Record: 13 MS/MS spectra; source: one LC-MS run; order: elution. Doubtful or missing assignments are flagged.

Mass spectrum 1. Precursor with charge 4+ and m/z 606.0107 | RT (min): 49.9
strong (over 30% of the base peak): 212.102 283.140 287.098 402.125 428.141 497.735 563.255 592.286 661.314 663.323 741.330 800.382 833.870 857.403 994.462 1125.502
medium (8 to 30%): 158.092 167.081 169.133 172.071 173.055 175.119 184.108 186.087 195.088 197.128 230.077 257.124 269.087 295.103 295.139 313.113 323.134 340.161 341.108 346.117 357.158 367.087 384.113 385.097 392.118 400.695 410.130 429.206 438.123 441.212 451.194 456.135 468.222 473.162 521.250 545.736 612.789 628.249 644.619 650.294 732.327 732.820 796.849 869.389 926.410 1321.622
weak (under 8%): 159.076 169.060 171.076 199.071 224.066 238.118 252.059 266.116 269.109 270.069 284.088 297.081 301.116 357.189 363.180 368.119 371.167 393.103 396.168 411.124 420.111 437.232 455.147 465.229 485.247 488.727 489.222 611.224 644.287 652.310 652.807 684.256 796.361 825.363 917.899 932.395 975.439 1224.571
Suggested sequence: DGNDAPNAGQC[Carbamidomethyl]PVMHGHAAGTGMR (0.99)
Modified residues: carbamidomethylation on C11 | Chemical formula: C95H149N35O34S3 | Residues the ladder does not order: D1-G2, G9-Q10, G20-T21, G22-M23
What each peak is:
mz,ion
661.314,y13^2
857.403,y9
212.102,internal PN
663.323,y7
994.462,y10
741.330,y14^2
592.286,y6
833.870,y16^2
497.735,y10^2
283.140,internal APN
563.255,y11^2
800.382,y8
287.098,b3
1125.502,y11
402.125,b4
869.389,y17^2
521.250,y5
650.294,y19^3
186.087,internal NA
1321.622,y13
173.055,b2
926.410,y18^2
169.133,internal PV-28
357.158,internal C[Carbamidomethyl]PV
230.077,internal ND
197.128,internal PV
732.820,y14-17^2
175.119,y1
456.135,b5-17
384.113,b4-18
473.162,b5
468.222,internal PNAGQ
269.087,b3-18
184.108,internal PN-28
385.097,b4-17
340.161,internal PNAG
796.849,y15-17^2
195.088,internal HG
158.092,y1-17
429.206,y9^2
172.071,internal GN
612.789,y12^2
732.327,y14-18^2
400.695,y8^2
441.212,y13^3
628.249,internal PNAGQC[Carbamidomethyl]
257.124,internal AGQ
346.117,internal GQC[Carbamidomethyl]
465.229,internal PVMH
455.147,b5-18
270.069,b3-17
917.899,y18-17^2
363.180,y3
301.116,internal NDA
652.807,y13-17^2
1224.571,y12
652.310,y13-18^2
684.256,b7
825.363,y16-17^2
371.167,internal NAGQ
488.727,y10-18^2
489.222,y10-17^2
159.076,internal GT
796.361,y15-18^2

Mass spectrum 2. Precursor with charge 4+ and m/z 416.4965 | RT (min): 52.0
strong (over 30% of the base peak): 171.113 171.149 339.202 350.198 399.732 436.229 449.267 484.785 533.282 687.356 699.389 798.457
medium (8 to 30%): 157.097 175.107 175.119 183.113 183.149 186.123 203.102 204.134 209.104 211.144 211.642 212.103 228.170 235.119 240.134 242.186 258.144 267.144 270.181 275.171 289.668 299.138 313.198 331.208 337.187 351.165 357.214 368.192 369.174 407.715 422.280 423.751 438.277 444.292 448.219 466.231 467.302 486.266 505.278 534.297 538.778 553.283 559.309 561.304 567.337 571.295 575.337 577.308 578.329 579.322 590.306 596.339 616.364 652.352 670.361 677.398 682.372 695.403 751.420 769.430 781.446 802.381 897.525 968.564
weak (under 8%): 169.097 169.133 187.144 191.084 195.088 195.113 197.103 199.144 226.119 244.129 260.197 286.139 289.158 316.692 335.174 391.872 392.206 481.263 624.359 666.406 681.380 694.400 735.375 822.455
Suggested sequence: EKPLQVAVVGRPNAGK (0.99)
Modified residues: none | Chemical formula: C73H127N23O21 | Residues the ladder does not order: E1-K2, P3-Q5, G10-R11, G15-K16
What each peak is:
mz,ion
399.732,y8^2
798.457,y8
699.389,y7
449.267,y9^2
339.202,b6-18^2
171.113,internal VA
484.785,y10^2
350.198,y7^2
171.149,internal VV-28
183.149,internal PL-28
204.134,y2
240.134,b2-18
578.329,b5-18
596.339,b5
212.103,internal PN
486.266,y5
211.144,internal PL
337.187,b3-18
897.525,y9
289.668,b5-18^2
677.398,b6-18
258.144,b2
157.097,internal VG
270.181,internal VAV
186.123,y2-18
313.198,internal VGR
275.171,y3
968.564,y10
695.403,b6
199.144,internal VV
195.113,y4^2
169.097,b3-18^2
Further peaks fit a co-eluting peptide: TTIKDPGPGGFR [z=3] - y1 175.119, b2 203.102, y4 436.229, y5 533.282, b5 559.309, y6 590.306, y7 687.356, y8 802.381

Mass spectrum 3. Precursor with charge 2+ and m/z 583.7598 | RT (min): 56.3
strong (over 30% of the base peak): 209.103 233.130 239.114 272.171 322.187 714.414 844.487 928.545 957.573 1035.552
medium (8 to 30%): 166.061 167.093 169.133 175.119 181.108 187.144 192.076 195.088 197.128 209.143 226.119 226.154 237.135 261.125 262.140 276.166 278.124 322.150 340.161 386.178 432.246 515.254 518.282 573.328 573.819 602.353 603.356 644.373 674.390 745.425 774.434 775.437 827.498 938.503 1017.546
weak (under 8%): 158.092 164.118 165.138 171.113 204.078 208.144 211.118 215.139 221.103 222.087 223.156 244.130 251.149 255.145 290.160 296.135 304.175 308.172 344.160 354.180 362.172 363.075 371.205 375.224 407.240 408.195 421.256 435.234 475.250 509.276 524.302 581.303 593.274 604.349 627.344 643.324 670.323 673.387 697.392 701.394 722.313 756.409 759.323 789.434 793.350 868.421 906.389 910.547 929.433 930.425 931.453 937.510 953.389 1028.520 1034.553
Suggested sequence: M[Oxidation]IFAEGDDPR (0.90)
Modified residues: oxidation on M1 | Chemical formula: C49H75N13O18S | Residues the ladder does not order: M1-I2, A4-D8
What each peak is:
mz,ion
272.171,y2
233.130,a2
175.119,y1
261.125,b2
197.128,b2-64
906.389,y8
408.195,b3
158.092,y1-17
759.323,y7
255.145,y2-17
Further peaks fit a co-eluting peptide: AHIVTPSITAR [z=2] - b2 209.103, b3 322.187, b4 421.256, y6 644.373, y8 844.487, y9 957.573

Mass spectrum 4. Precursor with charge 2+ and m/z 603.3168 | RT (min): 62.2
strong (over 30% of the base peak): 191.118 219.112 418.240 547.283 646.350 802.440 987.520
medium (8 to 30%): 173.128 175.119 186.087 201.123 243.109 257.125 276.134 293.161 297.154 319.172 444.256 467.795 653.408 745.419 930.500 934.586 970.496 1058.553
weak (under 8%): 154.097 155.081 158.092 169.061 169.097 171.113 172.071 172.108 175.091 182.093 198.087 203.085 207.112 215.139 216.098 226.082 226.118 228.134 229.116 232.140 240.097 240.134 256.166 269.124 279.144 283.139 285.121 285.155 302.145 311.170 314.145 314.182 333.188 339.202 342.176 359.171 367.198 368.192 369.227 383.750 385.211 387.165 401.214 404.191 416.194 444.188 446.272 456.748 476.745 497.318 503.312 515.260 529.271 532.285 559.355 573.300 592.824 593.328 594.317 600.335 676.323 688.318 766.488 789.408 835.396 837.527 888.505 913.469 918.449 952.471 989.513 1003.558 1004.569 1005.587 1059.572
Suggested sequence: FAGQGVVEVSGR (0.99)
Modified residues: none | Chemical formula: C52H84N16O17 | Residues the ladder does not order: none
What each peak is:
mz,ion
802.440,y8
646.350,y6
987.520,y10
191.118,a2
219.112,b2
547.283,y5
418.240,y4
745.419,y7
319.172,y3
175.119,y1
186.087,internal GQ
1058.553,y11
201.123,internal VE-28
243.109,internal GQG
276.134,b3
970.496,y10-17
930.500,y9
257.125,internal AGQ
158.092,y1-17
302.145,y3-17
913.469,y9-17
232.140,y2
229.116,internal VE
456.748,y9-18^2
285.155,internal QGV
529.271,y5-18
404.191,b4
594.317,p-18^2
444.188,b5-17
314.145,internal AGQG
342.176,internal GQGV
387.165,b4-17
401.214,y4-17
256.166,internal GVV
Further peaks fit a co-eluting peptide: GSAAELDEVTGR [z=2] - b3 216.098, y3 333.188, y6 676.323, y7 789.408, y8 918.449

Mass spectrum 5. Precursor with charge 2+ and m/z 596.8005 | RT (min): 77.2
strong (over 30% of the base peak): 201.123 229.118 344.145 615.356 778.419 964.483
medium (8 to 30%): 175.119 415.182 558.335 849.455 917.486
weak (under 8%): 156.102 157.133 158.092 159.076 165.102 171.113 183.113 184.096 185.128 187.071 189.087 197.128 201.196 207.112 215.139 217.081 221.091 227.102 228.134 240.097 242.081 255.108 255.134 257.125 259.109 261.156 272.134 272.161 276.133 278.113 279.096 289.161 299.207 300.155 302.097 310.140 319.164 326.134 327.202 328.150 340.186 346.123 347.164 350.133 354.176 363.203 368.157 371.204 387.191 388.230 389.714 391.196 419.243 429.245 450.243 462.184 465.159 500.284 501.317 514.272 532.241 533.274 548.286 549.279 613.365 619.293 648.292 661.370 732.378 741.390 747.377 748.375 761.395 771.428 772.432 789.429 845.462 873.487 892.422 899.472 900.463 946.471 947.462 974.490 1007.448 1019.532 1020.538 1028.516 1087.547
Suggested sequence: DIDAYGGLVNR (0.99)
Modified residues: none | Chemical formula: C51H81N15O18 | Residues the ladder does not order: D1-I2
What each peak is:
mz,ion
201.123,a2
615.356,y6
964.483,y9
778.419,y7
344.145,b3
229.118,b2
849.455,y8
175.119,y1
558.335,y5
415.182,b4
388.230,y3
272.134,y2-17
289.161,y2
228.134,internal GGL
171.113,internal GL
300.155,internal IDA
187.071,internal DA
159.076,internal DA-28
947.462,y9-17
501.317,y4
371.204,y3-17
278.113,internal YGG
326.134,b3-18
350.133,internal DAY
761.395,y7-17
158.092,y1-17
946.471,y9-18
327.202,internal LVN
221.091,internal YG
391.196,internal YGGL
389.714,y7^2
Further peaks fit a co-eluting peptide: FQQQIEMLR [z=2] - b2 276.133, y3 419.243, y4 548.286, y5 661.370, y6 789.429, y7 917.486

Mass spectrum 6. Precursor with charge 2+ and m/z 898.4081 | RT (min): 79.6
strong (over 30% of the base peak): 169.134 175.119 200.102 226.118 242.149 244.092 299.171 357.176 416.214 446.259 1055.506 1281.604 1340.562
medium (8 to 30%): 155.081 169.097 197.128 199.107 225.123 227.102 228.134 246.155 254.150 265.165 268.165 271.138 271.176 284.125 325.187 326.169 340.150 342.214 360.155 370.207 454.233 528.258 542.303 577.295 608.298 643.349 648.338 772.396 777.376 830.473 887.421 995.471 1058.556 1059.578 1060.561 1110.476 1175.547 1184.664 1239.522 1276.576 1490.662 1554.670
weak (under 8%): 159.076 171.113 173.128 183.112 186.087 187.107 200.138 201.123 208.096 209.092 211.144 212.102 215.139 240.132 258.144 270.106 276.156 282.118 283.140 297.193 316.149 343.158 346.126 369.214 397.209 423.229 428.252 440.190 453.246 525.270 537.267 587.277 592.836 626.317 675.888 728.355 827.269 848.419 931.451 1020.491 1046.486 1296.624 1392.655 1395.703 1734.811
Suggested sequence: IQDVTEDM[Oxidation]AEAMGLEK (0.99)
Modified residues: oxidation on M8 | Chemical formula: C73H122N18O30S2 | Residues the ladder does not order: I1-Q2, G13-L14, E15-K16
What each peak is:
mz,ion
357.176,b3
242.149,b2
1340.562,y12
446.259,y4
1276.576,y12-64
648.338,y6
1110.476,y10
1554.670,y14
1490.662,y14-64
1239.522,y11
340.150,b3-17
995.471,y9
225.123,b2-17
577.295,y5
777.376,y7
428.252,y4-18
931.451,y9-64
276.156,y2
343.158,internal QDV
848.419,y8
1046.486,y10-64
346.126,internal TED
258.144,y2-18
316.149,internal DVT

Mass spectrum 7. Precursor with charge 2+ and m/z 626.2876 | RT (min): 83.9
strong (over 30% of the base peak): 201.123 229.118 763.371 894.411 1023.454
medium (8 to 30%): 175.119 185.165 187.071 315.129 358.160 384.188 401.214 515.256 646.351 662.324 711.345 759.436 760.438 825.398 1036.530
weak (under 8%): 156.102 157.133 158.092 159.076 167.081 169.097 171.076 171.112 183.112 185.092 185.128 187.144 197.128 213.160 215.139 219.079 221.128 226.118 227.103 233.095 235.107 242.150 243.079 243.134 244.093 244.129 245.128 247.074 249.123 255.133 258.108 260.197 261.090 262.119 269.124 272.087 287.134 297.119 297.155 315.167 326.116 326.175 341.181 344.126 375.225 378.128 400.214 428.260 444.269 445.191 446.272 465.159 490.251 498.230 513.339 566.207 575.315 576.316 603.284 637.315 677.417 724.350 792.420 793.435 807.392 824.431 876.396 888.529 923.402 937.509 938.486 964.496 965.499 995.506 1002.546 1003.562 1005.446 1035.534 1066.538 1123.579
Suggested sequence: DIEMTFNPER (0.99)
Modified residues: none | Chemical formula: C53H82N14O19S | Residues the ladder does not order: D1-I2, P8-E9
What each peak is:
mz,ion
201.123,a2
763.371,y6
229.118,b2
1023.454,y8
894.411,y7
401.214,y3
662.324,y5
175.119,y1
358.160,b3
515.256,y4
384.188,y3-17
1005.446,y8-18
233.095,internal MT
498.230,y4-17
215.139,internal IE-28
158.092,y1-17
261.090,internal EM
876.396,y7-18
287.134,y2-17
227.103,internal PE
221.128,internal TF-28
243.134,internal IE
262.119,internal FN
243.079,internal EM-18
249.123,internal TF
Further peaks fit a co-eluting peptide: ADAGITSFDDLK [z=2] - b2 187.071, b3 258.108, y2 260.197, b4 315.129, y3 375.225, y4 490.251, y5 637.315, y6 724.350, y7 825.398, y8 938.486, y9 995.506, y10 1066.538

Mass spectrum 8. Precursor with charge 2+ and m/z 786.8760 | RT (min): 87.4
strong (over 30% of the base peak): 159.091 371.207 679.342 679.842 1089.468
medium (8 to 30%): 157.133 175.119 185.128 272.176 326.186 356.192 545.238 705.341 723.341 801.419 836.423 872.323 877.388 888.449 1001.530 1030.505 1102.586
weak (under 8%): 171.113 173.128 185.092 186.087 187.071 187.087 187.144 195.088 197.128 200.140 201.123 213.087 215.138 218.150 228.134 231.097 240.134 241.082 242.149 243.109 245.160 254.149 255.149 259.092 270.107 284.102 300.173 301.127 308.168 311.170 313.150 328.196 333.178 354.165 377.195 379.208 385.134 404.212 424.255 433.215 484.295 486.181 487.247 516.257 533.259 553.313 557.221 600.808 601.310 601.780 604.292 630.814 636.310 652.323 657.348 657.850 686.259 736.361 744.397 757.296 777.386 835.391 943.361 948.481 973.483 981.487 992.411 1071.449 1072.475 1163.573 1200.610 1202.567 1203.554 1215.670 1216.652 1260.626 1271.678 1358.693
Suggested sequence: AIWLPDGDTAEADAK (0.90)
Modified residues: none | Chemical formula: C69H105N17O25 | Residues the ladder does not order: A1-I2, G7-D8, A14-K15
What each peak is:
mz,ion
159.091,immonium W
1089.468,y11
371.207,b3
272.176,internal IW-28
545.238,y11^2
157.133,a2
877.388,y9
185.128,b2
705.341,y7
385.134,internal PDGD
992.411,y10
300.173,internal IW
484.295,b4
404.212,y4
200.140,y2-18
218.150,y2
533.259,y5
1071.449,y11-18
604.292,y6
213.087,internal PD
333.178,y3
201.123,y2-17
557.221,internal PDGDTA
486.181,internal PDGDT
187.071,internal AD
270.107,internal PDG
601.780,y12^2
185.092,internal PD-28
Further peaks fit a co-eluting peptide: EELGLGHLSGAEFGR [z=2] - y1 175.119, b2 259.092, y3 379.208, y6 636.310, y7 723.341, b7 736.361, y8 836.423, y9 973.483, y10 1030.505, y12 1200.610

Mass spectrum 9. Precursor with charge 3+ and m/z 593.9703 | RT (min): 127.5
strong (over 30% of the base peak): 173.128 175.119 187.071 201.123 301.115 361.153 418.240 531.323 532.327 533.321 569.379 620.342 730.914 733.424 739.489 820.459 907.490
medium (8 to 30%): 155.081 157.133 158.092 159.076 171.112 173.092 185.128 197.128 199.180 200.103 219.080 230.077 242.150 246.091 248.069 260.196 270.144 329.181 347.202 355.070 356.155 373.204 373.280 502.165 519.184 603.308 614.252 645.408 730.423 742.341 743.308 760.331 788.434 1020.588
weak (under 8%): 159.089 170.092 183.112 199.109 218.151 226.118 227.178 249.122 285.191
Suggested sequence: ADNMSLQLSSLSC[Carbamidomethyl]LLK (0.99)
Modified residues: carbamidomethylation on C13 | Chemical formula: C74H130N20O26S2 | Residues the ladder does not order: A1-D2, M4-S5, L6-Q7, S12-C13, L15-K16
What each peak is:
mz,ion
907.490,y8
620.342,y5
820.459,y7
301.115,b3
733.424,y6
361.153,internal LSC[Carbamidomethyl]
187.071,b2
159.076,a2
260.196,y2
519.184,b5
743.308,b7-17
760.331,b7
502.165,b5-17
614.252,b6-18
373.280,y3
1020.588,y9
603.308,y5-17
329.181,internal SLQ

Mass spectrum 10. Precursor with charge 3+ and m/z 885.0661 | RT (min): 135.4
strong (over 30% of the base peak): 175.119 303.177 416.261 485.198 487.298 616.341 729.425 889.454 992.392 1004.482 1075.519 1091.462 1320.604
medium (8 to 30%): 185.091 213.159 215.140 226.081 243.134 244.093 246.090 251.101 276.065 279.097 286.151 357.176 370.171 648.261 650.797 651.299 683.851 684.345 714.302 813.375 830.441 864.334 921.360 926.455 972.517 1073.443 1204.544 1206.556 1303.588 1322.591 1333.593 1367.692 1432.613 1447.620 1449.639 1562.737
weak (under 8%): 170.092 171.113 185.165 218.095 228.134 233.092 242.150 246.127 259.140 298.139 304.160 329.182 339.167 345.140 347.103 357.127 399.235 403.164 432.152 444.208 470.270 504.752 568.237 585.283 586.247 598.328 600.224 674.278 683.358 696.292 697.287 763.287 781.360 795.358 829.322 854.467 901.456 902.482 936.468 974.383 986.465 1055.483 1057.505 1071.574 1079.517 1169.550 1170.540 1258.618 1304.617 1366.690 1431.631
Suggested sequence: YDPSGQDTGAVLENMADC[Carbamidomethyl]LEALQR (0.99)
Modified residues: carbamidomethylation on C18 | Chemical formula: C109H173N31O42S2 | Residues the ladder does not order: Y1-D2, P3-Q6
What each peak is:
mz,ion
1075.519,y9
1004.482,y8
487.298,y4
616.341,y5
889.454,y7
175.119,y1
1091.462,b11
416.261,y3
303.177,y2
485.198,internal PSGQD
729.425,y6
1320.604,y11
992.392,b10
1206.556,y10
243.134,internal LE
370.171,internal PSGQ
357.176,internal LEN
648.261,b6
1449.639,y12
244.093,internal QD
279.097,b2
1204.544,b12
286.151,y2-17
246.090,internal NM
1073.443,b11-18
185.091,internal PS
251.101,a2
1562.737,y13
1432.613,y12-17
1447.620,b14
1333.593,b13
215.140,internal LE-28
213.159,internal VL
276.065,internal DC[Carbamidomethyl]
864.334,b8
921.360,b9
974.383,b10-18
986.465,y8-18
586.247,internal PSGQDT
228.134,internal GAV
345.140,internal QDT
403.164,internal C[Carbamidomethyl]LE
185.165,internal VL-28
470.270,y4-17
598.328,y5-18
1057.505,y9-18
171.113,internal AV
347.103,internal ADC[Carbamidomethyl]
218.095,internal NM-28
399.235,y3-17
242.150,internal LQ
763.287,b7
1431.631,y12-18
329.182,internal TGAV
432.152,internal NMAD
339.167,internal LEN-18

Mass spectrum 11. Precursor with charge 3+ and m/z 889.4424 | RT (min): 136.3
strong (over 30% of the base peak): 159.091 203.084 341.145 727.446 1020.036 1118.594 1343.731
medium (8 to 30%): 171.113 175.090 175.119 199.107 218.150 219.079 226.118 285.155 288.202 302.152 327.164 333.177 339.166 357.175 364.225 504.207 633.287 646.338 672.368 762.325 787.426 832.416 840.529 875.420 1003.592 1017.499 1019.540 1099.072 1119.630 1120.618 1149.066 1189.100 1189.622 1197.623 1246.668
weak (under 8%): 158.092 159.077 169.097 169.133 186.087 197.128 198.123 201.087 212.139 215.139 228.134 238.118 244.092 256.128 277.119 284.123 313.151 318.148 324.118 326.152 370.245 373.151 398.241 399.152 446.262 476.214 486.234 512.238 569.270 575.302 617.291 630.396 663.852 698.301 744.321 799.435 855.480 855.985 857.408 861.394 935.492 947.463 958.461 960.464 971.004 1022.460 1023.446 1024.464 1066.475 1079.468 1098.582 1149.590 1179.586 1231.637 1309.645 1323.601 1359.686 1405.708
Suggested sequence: AM[Oxidation]VPTGTFEELMPQDYLPTQLLR (0.80); alternatively AMVPTGTFEELM[Oxidation]PQDYLPTQLLR (0.20)
What each peak is (best match):
mz,ion
727.446,y6
1343.731,y11
341.145,internal PQD
1003.592,y8
175.119,y1
840.529,y7
219.079,b2
672.368,y11^2
357.175,internal PTGT
364.225,y6^2
633.287,internal PTGTFE
504.207,internal PQDY
327.164,internal PTQ
288.202,y2
1246.668,y10
1323.601,b12
617.291,internal PQDYL
630.396,y5
238.118,internal PTG-18
663.852,y11-17^2
318.148,b3
1079.468,b10
256.128,internal PTG
158.092,y1-17
Further peaks fit a co-eluting peptide: ADWPPMPADDLTGALTGQWAEIDAK [z=3] - y2 218.150, y3 333.177, b3 373.151, y4 446.262, y5 575.302, y6 646.338, y7 832.416, y9 1017.499, y11 1231.637, y13 1359.686

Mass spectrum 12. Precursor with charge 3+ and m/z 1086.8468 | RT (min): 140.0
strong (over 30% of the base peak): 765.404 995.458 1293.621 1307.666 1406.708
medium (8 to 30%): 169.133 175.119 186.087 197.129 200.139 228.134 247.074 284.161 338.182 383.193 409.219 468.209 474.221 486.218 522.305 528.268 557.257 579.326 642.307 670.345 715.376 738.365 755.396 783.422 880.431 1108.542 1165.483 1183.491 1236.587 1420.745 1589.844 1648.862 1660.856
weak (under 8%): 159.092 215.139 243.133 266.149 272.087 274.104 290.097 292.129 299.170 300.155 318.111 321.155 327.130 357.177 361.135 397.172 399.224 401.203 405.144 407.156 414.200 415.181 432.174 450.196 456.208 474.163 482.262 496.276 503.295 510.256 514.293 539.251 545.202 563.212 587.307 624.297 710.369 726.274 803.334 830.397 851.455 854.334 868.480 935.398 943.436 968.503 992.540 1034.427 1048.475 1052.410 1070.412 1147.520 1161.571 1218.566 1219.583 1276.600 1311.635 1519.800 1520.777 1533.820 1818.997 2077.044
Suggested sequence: MDASSAYQDTLPVSSDALLGQLDDWGLAYR (0.99)
Modified residues: none | Chemical formula: C142H216N36O50S | Residues the ladder does not order: M1-D2, S5-A6, D9-T10, P12-A17, G20-Q21
What each peak is:
mz,ion
1293.621,y11
765.404,y6
995.458,y8
1406.708,y12
486.218,internal PVSSD
409.219,y3
1108.542,y9
579.326,y5
175.119,y1
880.431,y7
557.257,internal PVSSDA
338.182,y2
1183.491,b11
169.133,internal PV-28
1165.483,b11-18
197.129,internal PV
284.161,internal PVS
522.305,y4
247.074,b2
186.087,internal GQ
361.135,internal DASS
1519.800,y13
300.155,internal DAL
1219.583,y10-17
299.170,internal LGQ
1276.600,y11-17
854.334,b8
274.104,internal DAS
290.097,internal SSD
474.163,b5-18
318.111,b3
414.200,internal GQLD
266.149,internal PVS-18
215.139,internal TL
1070.412,b10
405.144,b4
563.212,b6
450.196,internal SAYQ
292.129,internal YQ
357.177,internal QLD
545.202,b6-18
407.156,internal YQD
159.092,immonium W
726.274,b7
321.155,y2-17
272.087,internal SSD-18

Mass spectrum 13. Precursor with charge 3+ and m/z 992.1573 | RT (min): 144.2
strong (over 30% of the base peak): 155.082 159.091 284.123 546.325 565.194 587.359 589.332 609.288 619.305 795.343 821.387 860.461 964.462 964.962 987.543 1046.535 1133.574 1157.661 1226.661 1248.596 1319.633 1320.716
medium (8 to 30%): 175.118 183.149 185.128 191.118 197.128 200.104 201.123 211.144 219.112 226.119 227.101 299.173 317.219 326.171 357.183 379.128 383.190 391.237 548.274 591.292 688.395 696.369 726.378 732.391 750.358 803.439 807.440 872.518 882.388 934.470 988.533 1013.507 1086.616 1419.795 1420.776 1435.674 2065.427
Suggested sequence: AFVTEAMALLPEGPLDADSWGAWTQAVK (0.99)
Modified residues: none | Chemical formula: C136H204N32O41S | Residues the ladder does not order: A1-F2, V3-E5, P11-D16, T24-Q25, A26-K28
What each peak is:
mz,ion
860.461,y8
964.962,y18^2 isotope
546.325,y5
159.091,immonium W
964.462,y18^2
821.387,b8
609.288,internal PEGPLD
1319.633,y12
1133.574,y10
1046.535,y9
1248.596,y11
284.123,internal PEG
619.305,b6
732.391,y6
803.439,y7
219.112,b2
548.274,b5
326.171,internal PLD
750.358,b7
934.470,b9
191.118,a2
383.190,internal GPLD
317.219,y3
299.173,internal QAV
Further peaks fit a co-eluting peptide: IAQEANVSTVPGYMGLIEDADEAVKISNQIGYPVMIK [z=4] - b2 185.128, y3 391.237, y5 587.359, b7 726.378, y7 807.440

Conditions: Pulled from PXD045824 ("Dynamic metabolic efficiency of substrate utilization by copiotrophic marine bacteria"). The study's record names Alteromonas macleodii and Ruegeria pomeroyi DSS-3. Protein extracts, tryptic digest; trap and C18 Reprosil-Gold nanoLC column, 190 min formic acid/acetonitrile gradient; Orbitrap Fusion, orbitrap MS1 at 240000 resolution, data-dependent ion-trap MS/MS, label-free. Proteins were proteolysed with trypsin. Recorded on Orbitrap Fusion.